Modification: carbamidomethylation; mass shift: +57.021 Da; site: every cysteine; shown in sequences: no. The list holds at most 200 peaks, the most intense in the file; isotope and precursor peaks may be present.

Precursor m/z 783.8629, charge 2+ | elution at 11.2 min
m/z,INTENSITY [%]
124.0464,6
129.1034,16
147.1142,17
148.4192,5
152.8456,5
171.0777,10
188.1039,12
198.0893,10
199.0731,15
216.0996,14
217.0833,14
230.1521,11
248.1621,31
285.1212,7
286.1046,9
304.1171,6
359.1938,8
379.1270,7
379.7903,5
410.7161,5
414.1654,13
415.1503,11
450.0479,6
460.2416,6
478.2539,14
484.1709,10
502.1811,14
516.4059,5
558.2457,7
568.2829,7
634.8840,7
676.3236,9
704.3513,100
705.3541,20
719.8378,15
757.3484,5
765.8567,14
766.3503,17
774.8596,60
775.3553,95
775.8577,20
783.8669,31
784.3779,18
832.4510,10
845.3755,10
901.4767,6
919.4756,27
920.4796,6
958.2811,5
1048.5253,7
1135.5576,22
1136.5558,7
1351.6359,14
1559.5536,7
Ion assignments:
147.1142: y1
248.1621: y2
478.2539: y4
704.3513: y6
832.4510: y7
919.4756: y8
460.2416: y8(2+)
1048.5253: y9
1135.5576: y10
568.2829: y10(2+)
1351.6359: y12
676.3236: y12(2+)
719.8378: y13(2+)
216.0996: b2
129.1034: y1-18
230.1521: y2-18
359.1938: y3-18
901.4767: y8-18
198.0893: b2-18
199.0731: b2-17
285.1212: b3-18
286.1046: b3-17
414.1654: b4-18
415.1503: b4-17
502.1811: b5-17
845.3755: b8-18
188.1039: a2
774.8596: p-18(2+)
775.3553: p-17(2+)
783.8669: p(2+)
217.0833: SE internal
304.1171: SSE internal
558.2457: PETET internal
705.3541: y6 M+1
775.8577: p-17(2+) M+1
920.4796: y8 M+1
1136.5558: y10 M+1
Top candidate: QSSESESKPETETK - 0.99
Matched intensity: 84%
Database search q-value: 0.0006
Protein: Venom dipeptidyl peptidase 4 (LOC113501552, A0A7E5WD01)
Location: 396-409
Residues the ladder does not order: S3-E4, P9-E10, T11-E12

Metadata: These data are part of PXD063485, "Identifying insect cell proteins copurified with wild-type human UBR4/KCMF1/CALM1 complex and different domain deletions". The sample was sourced from Trichoplusia ni. Conditions of this sample: strain: High Five cells; material: purified recombinant human UBR4/KCMF1/CALM1 complex with copurified insect proteins; extract: HisTrap affinity and size-exclusion purification. The sample was digested using trypsin. Which instrument and fragmentation? Orbitrap Exploris 480 and HCD.